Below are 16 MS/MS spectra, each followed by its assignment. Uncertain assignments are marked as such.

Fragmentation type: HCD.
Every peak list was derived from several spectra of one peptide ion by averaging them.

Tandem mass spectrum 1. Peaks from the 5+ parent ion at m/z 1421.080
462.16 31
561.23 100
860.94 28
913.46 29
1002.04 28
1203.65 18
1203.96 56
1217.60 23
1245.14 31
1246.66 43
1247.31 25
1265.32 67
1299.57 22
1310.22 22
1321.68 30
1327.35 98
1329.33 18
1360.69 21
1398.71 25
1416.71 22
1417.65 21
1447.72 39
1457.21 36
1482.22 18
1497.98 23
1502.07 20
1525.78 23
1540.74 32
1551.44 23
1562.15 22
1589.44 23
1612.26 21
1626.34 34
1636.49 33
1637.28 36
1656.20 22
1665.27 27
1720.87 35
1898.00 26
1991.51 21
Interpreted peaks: {"561.23": "b5", "1327.35": "y41(3+)", "1265.32": "y40(3+)", "1447.72": "y44(3+)", "1720.87": "y18", "462.16": "internal TNMD", "1245.14": "y26(2+)", "1321.68": "y14", "860.94": "y18(2+)", "1398.71": "y43(3+)", "1217.60": "y13-NH3", "1525.78": "y32(2+)", "1299.57": "b22(2+)", "1417.65": "parent-NH3(5+)", "1502.07": "y45(3+)", "1482.22": "y31(2+)", "1203.65": "y38(3+)"}
Proposed peptide: VTNMDPADTATYYC[+57.0215]ARDMIFNFYFDVWGQGTTVTVSSASTKGPSVFPLAPSSKSTSGGTAALGC[+57.0215]LVK - 0.60

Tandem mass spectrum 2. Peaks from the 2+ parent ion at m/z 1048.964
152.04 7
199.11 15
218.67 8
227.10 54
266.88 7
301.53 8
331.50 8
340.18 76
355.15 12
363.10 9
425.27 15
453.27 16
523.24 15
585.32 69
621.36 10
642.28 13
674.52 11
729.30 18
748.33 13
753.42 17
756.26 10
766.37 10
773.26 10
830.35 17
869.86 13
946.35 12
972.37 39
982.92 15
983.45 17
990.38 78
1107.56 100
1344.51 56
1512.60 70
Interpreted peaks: {"1107.56": "y11", "990.38": "b8", "340.18": "internal PEL", "1512.60": "b13", "585.32": "y6", "1344.51": "b11", "227.10": "internal PE", "972.37": "b8-H2O", "729.30": "b6", "753.42": "y8", "830.35": "b7", "453.27": "internal PELL", "199.11": "internal PE-CO", "523.24": "internal PPC[+57.0215]PA", "869.86": "b15(2+)", "355.15": "internal C[+57.0215]PP", "621.36": "internal PAPELL", "363.10": "b3"}
Proposed peptide: SC[+57.0215]DKTHTC[+57.0215]PPC[+57.0215]PAPELLGG - 0.90

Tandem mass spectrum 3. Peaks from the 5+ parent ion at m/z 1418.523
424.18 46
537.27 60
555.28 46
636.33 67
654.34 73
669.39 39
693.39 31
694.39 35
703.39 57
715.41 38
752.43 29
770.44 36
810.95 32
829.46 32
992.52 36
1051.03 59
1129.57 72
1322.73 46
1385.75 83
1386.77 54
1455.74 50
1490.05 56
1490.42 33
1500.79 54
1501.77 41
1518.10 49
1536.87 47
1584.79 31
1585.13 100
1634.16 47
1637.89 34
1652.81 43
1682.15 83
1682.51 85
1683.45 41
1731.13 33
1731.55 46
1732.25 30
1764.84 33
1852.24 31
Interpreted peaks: {"1585.13": "y41(3+)+i", "1385.75": "y11", "654.34": "b7", "1129.57": "y9", "636.33": "b7-H2O", "537.27": "b6-H2O", "1051.03": "y16(2+)", "703.39": "b14-H2O(2+)", "1386.77": "y11+i", "1500.79": "y12", "1518.10": "y39(3+)", "1536.87": "b15", "424.18": "b5-H2O", "555.28": "b6", "1322.73": "b13", "1652.81": "y43(3+)", "1501.77": "b43(3+)", "715.41": "y6", "992.52": "y8", "1637.89": "b16", "829.46": "y7", "810.95": "b16-NH3(2+)", "693.39": "y11(2+)", "1584.79": "y41(3+)"}
Proposed peptide: ESGPALVKPTQTLTLTC[+57.0215]TFSGFSLSTAGMSVGWIRQPPGKALEWLADIWWDDKKHYNPSLKDR - 0.90

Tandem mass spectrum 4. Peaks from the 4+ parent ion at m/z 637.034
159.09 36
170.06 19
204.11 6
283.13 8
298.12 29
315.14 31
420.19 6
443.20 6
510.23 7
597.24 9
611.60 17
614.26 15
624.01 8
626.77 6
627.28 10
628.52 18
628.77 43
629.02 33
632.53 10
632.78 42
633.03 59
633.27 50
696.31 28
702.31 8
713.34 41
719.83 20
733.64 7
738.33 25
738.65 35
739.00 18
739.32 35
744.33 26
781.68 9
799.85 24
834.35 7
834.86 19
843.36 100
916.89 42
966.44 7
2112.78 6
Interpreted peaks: {"843.36": "y14(2+)", "633.03": "parent-NH3(4+)+i", "633.27": "parent-NH3(4+)+2i", "632.78": "parent-NH3(4+)", "916.89": "y15(2+)", "713.34": "b6", "159.09": "immonium W", "315.14": "b2", "298.12": "b2-NH3", "696.31": "b6-NH3", "744.33": "y19(3+)", "799.85": "y13(2+)", "719.83": "y12(2+)", "834.86": "y14-NH3(2+)", "611.60": "y15(3+)", "614.26": "b5", "632.53": "parent-H2O(4+)", "597.24": "b5-NH3", "283.13": "y2", "834.35": "y14-H2O(2+)", "443.20": "b3", "626.77": "y10(2+)", "420.19": "y3"}
Proposed peptide: WQQGNVFSC[+57.0215]SVMHEALHNHYT - 0.99

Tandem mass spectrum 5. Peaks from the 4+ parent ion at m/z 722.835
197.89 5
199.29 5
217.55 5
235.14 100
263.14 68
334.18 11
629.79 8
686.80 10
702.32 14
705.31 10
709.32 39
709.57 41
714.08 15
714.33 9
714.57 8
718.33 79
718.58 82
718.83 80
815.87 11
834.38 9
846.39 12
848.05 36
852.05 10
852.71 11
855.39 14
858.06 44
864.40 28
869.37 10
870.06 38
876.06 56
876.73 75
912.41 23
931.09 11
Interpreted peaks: {"235.14": "a2", "718.58": "parent-NH3(4+)", "718.83": "parent-NH3(4+)+i", "718.33": "parent-H2O(4+)", "263.14": "b2", "876.06": "y22(3+)", "334.18": "b3", "815.87": "y13(2+)", "629.79": "b11(2+)"}
Proposed peptide: VYAC[+57.0215]EVTHQGLSSPVTK[+162.0528]SFNRGEC[+57.0215] - 0.60

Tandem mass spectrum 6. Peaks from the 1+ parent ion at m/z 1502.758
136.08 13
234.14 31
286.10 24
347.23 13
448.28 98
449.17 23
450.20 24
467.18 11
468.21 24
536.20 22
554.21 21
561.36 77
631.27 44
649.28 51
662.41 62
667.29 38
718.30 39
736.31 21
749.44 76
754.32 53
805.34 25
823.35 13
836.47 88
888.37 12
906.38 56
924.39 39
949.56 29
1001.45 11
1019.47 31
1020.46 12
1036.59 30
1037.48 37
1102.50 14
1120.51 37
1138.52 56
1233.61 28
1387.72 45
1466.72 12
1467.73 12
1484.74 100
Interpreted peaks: {"1484.74": "parent-H2O", "448.28": "y4", "836.47": "y8", "561.36": "y5", "749.44": "y7", "662.41": "y6", "1138.52": "b11-H2O", "754.32": "b7", "1387.72": "y13", "924.39": "b9-H2O", "667.29": "b6", "1037.48": "b10-H2O", "234.14": "y2", "1036.59": "y10", "949.56": "y9", "736.31": "b7-H2O", "554.21": "b5", "136.08": "immonium Y", "823.35": "b8-H2O", "347.23": "y3", "467.18": "b4"}
Proposed peptide: DSTYSLSSTLTLSK - 0.99

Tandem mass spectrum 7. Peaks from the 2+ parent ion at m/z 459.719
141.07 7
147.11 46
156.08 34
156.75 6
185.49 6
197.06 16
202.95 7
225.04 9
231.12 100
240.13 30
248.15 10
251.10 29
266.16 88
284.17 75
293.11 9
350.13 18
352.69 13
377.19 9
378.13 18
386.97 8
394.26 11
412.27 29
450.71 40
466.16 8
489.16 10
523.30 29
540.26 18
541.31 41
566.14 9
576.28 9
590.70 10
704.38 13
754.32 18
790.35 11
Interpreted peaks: {"266.16": "y2-H2O", "284.17": "y2", "147.11": "y1", "541.31": "y4", "450.71": "parent-H2O(2+)", "412.27": "y3", "523.30": "y4-H2O", "378.13": "b3", "350.13": "a3", "754.32": "b6-H2O", "197.06": "b2-H2O", "704.38": "y5", "352.69": "y5(2+)", "394.26": "y3-H2O", "489.16": "b4-H2O", "293.11": "internal YE"}
Proposed peptide: A[+27.9949]DYEKHK - 0.99

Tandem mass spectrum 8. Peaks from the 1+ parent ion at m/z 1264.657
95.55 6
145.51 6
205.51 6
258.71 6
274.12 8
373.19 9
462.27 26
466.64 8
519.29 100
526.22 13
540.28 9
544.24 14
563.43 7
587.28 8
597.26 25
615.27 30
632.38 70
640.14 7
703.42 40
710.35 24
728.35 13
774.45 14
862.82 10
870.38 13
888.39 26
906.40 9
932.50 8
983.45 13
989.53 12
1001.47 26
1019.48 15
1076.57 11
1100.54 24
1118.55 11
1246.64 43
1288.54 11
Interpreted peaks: {"519.29": "y5", "632.38": "y6", "1246.64": "parent-H2O", "703.42": "y7", "615.27": "b8-H2O", "462.27": "y4", "888.39": "b11-H2O", "1001.47": "b12-H2O", "1100.54": "b13-H2O", "1019.48": "b12", "544.24": "b7-H2O", "774.45": "y8", "728.35": "b9-H2O", "989.53": "y11", "1118.55": "b13", "1076.57": "y12", "373.19": "internal GCLV", "906.40": "b11", "274.12": "internal LGC"}
Proposed peptide: STSGGTAALGCLVK - 0.99

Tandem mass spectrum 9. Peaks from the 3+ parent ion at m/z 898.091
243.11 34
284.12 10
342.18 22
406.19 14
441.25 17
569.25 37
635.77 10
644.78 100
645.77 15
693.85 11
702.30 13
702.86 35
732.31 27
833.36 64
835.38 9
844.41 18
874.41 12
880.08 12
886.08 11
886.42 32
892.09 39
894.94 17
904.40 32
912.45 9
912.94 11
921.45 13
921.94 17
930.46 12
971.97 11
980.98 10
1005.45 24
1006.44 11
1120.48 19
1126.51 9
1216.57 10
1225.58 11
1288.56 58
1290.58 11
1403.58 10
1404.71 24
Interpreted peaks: {"644.78": "y11(2+)", "833.36": "y6", "1288.56": "y11", "892.09": "parent-H2O(3+)", "569.25": "y4", "702.86": "b11(2+)", "243.11": "b2", "904.40": "y7", "732.31": "y5", "1404.71": "b11", "1005.45": "y8", "342.18": "b3", "1120.48": "y9", "844.41": "b14(2+)", "921.94": "b16-NH3(2+)", "894.94": "b15(2+)", "441.25": "b4", "406.19": "y3", "702.30": "y12(2+)", "921.45": "b16-H2O(2+)", "930.46": "b16(2+)", "971.97": "b17-H2O(2+)", "1006.44": "y8+i", "693.85": "b11-H2O(2+)", "1225.58": "y20(2+)", "1403.58": "y12", "284.12": "internal DPA", "1216.57": "y20-H2O(2+)", "980.98": "b17(2+)", "635.77": "y11-H2O(2+)", "1126.51": "y18(2+)"}
Proposed peptide: NQVVLK[+162.0528]VTNMDPADTATYYC[+57.0215]AR - 0.99

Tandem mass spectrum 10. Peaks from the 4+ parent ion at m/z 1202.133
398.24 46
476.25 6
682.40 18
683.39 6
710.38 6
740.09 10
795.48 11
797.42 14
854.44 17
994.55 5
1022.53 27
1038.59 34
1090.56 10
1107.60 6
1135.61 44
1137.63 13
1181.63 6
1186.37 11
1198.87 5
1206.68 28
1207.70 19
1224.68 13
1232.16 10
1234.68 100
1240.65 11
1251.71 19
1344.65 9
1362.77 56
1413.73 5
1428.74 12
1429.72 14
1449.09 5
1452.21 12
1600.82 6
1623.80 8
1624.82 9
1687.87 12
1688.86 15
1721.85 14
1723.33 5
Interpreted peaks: {"1234.68": "b12-NH3", "1362.77": "b13-NH3", "398.24": "y4", "1135.61": "b11-NH3", "1038.59": "y9", "1206.68": "y11-H2O", "1022.53": "b10-NH3", "1251.71": "b12", "1207.70": "y11-H2O+i", "682.40": "y6", "854.44": "b8-NH3", "1688.86": "b32-NH3(2+)", "797.42": "b7-NH3", "1224.68": "y11", "795.48": "y7", "710.38": "b6-NH3", "476.25": "b9-NH3(2+)", "683.39": "y6+i"}
Proposed peptide: QVTLRESGPALVKPTQTLTLTC[+57.0215]TFSGFSLSTAGMSVGWIRQPPGK - 0.60

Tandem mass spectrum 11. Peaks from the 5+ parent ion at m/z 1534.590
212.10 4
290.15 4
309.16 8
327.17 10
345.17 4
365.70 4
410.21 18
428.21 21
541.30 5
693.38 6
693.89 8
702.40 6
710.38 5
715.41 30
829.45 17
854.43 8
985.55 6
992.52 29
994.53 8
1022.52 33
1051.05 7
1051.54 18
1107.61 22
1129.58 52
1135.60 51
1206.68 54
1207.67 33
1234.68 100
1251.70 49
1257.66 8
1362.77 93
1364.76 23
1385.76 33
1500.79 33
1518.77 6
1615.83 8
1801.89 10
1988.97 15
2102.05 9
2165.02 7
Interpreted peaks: {"1234.68": "b12", "1362.77": "b13", "1206.68": "a12", "1129.58": "y9", "1135.60": "b11", "1500.79": "y12", "1022.52": "b10", "1385.76": "y11", "1207.67": "a12+i", "715.41": "y6", "992.52": "y8", "1107.61": "a11", "428.21": "internal PTQT", "829.45": "y7", "1988.97": "b38-NH3(2+)", "327.17": "internal PTQ", "1801.89": "y14", "309.16": "internal PTQ-H2O", "1257.66": "y10", "854.43": "b8", "994.53": "a10", "693.89": "y11(2+)+i", "1615.83": "y13", "1051.05": "y16(2+)", "693.38": "y11(2+)", "541.30": "internal PTQTL", "710.38": "b6", "290.15": "y2", "212.10": "internal NP"}
Proposed peptide: Q[-17.0265]VTLRESGPALVKPTQTLTLTC[+57.0215]TFSGFSLSTAGMSVGWIRQPPGKALEWLADIWWDDKKHYNPSLKDR - 0.90

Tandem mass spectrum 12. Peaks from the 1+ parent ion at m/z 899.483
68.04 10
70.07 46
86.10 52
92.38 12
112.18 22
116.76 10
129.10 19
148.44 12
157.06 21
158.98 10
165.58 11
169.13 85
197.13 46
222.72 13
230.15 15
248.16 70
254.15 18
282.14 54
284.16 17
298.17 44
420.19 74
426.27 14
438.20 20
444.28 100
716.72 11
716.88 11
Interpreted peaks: {"444.28": "y4", "169.13": "internal PV-CO", "248.16": "y2", "282.14": "b3", "86.10": "immonium L/I", "70.07": "immonium P", "197.13": "internal PV", "298.17": "internal PVT", "438.20": "b5-H2O", "129.10": "y1-H2O", "254.15": "a3", "284.16": "internal SPV", "230.15": "y2-H2O", "426.27": "y4-H2O"}
Proposed peptide: Q[-17.0265]GLSSPVTK - 0.90

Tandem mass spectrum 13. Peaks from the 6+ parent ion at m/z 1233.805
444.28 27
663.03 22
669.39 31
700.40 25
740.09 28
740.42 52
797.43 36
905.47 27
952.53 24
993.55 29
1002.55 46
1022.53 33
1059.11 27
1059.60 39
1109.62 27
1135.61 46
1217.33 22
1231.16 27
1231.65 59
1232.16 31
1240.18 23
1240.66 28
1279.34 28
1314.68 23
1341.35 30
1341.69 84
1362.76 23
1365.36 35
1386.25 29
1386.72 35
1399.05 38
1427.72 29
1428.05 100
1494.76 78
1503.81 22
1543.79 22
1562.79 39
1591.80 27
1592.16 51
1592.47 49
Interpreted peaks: {"1428.05": "y37(3+)+i", "1341.69": "y34(3+)+i", "1231.65": "b23-NH3(2+)", "740.42": "b21(3+)+i", "1135.61": "b11", "1002.55": "b19(2+)", "1059.60": "b20(2+)+i", "797.43": "b7", "1022.53": "b10", "1232.16": "b23-NH3(2+)+i", "1341.35": "y34(3+)", "1427.72": "y37(3+)", "993.55": "b19-H2O(2+)", "740.09": "b21(3+)", "1109.62": "b21(2+)", "1059.11": "b20(2+)", "444.28": "y4", "1231.16": "b23-H2O(2+)", "1240.18": "b23(2+)", "1314.68": "y21(2+)", "1362.76": "b13", "1543.79": "b15-NH3"}
Proposed peptide: Q[-17.0265]VTLRESGPALVKPTQTLTLTC[+57.0215]TFSGFSLSTAGMSVGWIRQPPGKALEWLADIWWDDKKHYNPSLK - 0.60

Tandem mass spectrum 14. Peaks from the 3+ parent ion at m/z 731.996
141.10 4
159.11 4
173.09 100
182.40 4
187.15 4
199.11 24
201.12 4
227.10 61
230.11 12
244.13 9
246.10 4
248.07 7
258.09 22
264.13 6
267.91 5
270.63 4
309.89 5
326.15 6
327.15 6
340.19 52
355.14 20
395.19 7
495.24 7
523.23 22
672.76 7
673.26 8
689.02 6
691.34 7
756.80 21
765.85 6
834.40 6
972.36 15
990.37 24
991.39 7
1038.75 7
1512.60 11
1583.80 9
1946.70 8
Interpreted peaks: {"173.09": "y2", "340.19": "internal PEL", "990.37": "b8", "523.23": "internal PPC[+57.0215]PA", "756.80": "b13(2+)", "355.14": "internal C[+57.0215]PP", "972.36": "b8-H2O", "230.11": "y3", "1512.60": "b13", "673.26": "b11(2+)+i", "248.07": "b2", "395.19": "internal PAPE", "672.76": "b11(2+)", "246.10": "b4(2+)"}
Proposed peptide: SC[+57.0215]DKTHTC[+57.0215]PPC[+57.0215]PAPELLGGP - 0.90

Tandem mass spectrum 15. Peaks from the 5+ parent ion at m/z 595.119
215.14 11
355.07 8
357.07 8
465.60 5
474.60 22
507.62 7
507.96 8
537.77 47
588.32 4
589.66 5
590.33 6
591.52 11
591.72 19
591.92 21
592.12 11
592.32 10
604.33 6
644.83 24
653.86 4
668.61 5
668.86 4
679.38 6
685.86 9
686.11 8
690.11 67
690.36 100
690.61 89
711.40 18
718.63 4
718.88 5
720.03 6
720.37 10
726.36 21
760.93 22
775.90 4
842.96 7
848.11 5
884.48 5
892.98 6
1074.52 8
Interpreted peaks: {"537.77": "y9(2+)", "644.83": "y11(2+)", "474.60": "b13(3+)", "760.93": "b14(2+)", "591.92": "parent-NH3(5+)+i", "726.36": "y12(2+)", "591.72": "parent-NH3(5+)", "711.40": "b13(2+)", "592.12": "parent-NH3(5+)+2i", "591.52": "parent-H2O(5+)", "215.14": "b2", "592.32": "parent-NH3(5+)+3i", "720.37": "y18(3+)+i", "507.96": "b14(3+)+i", "1074.52": "y9", "507.62": "b14(3+)", "590.33": "b11-NH3(2+)", "720.03": "y18(3+)", "892.98": "b16(2+)", "884.48": "b16-NH3(2+)", "848.11": "y22(3+)", "775.90": "y13(2+)"}
Proposed peptide: TISKAKGQPREPQVYTLPPSREEMTK - 0.90

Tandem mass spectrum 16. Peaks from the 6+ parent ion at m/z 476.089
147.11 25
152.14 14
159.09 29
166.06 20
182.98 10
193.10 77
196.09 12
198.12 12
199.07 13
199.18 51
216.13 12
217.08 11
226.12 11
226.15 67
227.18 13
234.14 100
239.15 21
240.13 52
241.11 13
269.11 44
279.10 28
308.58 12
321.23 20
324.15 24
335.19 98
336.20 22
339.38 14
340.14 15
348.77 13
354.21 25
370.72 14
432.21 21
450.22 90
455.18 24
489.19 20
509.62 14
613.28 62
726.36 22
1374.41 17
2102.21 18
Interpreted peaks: {"234.14": "y2", "335.19": "y3", "450.22": "y4", "613.28": "y5", "159.09": "y3-H2O(2+)", "147.11": "y1", "354.21": "internal QKP", "455.18": "internal MHW", "726.36": "y6", "432.21": "y4-H2O", "489.19": "internal GYMH", "216.13": "y2-H2O"}
Proposed peptide: VGYMHWYQQKPGKAPKLLIYDTSK - 0.90